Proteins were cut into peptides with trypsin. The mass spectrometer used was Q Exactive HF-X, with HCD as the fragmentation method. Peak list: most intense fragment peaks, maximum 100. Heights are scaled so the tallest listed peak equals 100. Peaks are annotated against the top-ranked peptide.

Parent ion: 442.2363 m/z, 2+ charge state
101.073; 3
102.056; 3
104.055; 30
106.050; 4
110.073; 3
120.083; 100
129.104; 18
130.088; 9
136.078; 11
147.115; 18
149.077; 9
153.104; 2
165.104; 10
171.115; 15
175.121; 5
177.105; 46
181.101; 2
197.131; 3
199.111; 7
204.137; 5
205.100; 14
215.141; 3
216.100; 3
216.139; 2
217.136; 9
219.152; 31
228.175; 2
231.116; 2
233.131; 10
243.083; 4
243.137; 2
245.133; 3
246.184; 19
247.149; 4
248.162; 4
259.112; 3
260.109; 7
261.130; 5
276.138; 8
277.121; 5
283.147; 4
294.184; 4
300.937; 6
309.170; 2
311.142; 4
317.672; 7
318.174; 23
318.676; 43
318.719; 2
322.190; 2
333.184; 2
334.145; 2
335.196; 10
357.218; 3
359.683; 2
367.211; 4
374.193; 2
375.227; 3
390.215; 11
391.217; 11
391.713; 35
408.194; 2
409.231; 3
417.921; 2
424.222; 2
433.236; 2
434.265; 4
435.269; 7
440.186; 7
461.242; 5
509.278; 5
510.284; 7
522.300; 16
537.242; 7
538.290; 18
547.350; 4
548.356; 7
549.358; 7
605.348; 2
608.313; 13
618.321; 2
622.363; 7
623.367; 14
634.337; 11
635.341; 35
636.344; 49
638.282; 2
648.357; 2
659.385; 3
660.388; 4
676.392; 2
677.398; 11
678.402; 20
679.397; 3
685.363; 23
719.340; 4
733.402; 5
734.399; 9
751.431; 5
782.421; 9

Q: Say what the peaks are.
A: y1 +K = 147.12, y2 +V = 246.18, y3 +E = 375.23, y4 +F = 522.30, y5 +Y = 685.36, y6 +P = 782.42, y6^2+ = 391.71, b2 +TP = 199.11, y1-H2O = 129.10, y1-NH3 = 130.09, y2-H2O = 228.18, y3-H2O = 357.22, b2-H2O = 181.10, a2 = 171.12, precursor-H2O^2+ = 433.24, int PYF = 408.19, int YFE = 440.19, int PYFE = 537.24, imm E = 102.06, imm F = 120.08, imm Y = 136.08

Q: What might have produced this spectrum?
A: TPYFEVK
Confidence in the match: 99%